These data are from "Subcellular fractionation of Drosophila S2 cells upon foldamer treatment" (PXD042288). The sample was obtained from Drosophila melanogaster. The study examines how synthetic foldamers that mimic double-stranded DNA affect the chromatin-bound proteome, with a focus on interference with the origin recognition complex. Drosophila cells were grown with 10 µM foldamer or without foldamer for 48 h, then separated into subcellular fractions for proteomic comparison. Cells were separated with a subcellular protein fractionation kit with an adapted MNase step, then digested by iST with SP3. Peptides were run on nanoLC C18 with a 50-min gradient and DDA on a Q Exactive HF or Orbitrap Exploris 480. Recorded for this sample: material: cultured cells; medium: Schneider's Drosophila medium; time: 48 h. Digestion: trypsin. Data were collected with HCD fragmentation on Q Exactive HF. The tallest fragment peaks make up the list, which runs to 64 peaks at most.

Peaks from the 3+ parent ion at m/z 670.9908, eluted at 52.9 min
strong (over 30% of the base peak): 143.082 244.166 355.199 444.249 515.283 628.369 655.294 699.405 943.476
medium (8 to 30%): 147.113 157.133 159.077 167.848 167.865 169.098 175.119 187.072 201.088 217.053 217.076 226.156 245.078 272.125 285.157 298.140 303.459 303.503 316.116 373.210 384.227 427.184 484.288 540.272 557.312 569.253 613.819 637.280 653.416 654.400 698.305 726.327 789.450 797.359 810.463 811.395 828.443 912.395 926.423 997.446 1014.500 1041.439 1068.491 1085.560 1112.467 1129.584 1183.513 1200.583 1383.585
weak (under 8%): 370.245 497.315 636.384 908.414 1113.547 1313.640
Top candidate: AAEPAEELDAADEALAAEPK
Match probability: 99%
Cleavages seen: 16 of 19
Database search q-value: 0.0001
Protein's organism: Drosophila melanogaster
Stretches of unproven order: P4-E6
Annotation: 244.166 y2, 515.283 y5, 628.369 y6, 943.476 y9, 699.405 y7, 444.249 y4, 143.082 b2, 355.199 y3-H2O, 655.294 int(PAEELD), 926.423 b9, 427.184 int(EPAE), 298.140 int(AEP), 569.253 b6, 698.305 b7, 828.443 y8, 997.446 b10, 272.125 b3, 316.116 int(ADE), 245.078 int(DE), 1014.500 y10, 1085.560 y11, 201.088 int(AE), 1183.513 b12, 1200.583 y12, 811.395 b8, 373.210 y3, 147.113 y1, 1383.585 b14, 187.072 int(DA), 226.156 y2-H2O, 1068.491 b11, 159.077 int(DA-CO), 169.098 int(PA), 908.414 b9-H2O, 1313.640 y13